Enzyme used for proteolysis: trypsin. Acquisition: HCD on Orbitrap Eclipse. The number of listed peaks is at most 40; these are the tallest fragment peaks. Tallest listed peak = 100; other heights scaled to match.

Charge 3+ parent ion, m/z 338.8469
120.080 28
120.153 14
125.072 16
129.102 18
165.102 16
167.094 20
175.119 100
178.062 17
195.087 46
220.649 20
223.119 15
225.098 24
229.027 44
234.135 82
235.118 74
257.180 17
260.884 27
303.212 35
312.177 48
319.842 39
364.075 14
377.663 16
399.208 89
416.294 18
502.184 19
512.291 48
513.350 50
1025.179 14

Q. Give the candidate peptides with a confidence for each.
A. GHFC[Carbamidomethyl]PIKR [0.99]

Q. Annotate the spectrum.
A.
  120.08 immonium F
  167.09 a2
  175.12 y1
  195.09 b2
  257.18 y4++
  303.21 y2
  319.84 y7+++
  416.29 y3
  502.18 b4
  513.35 y4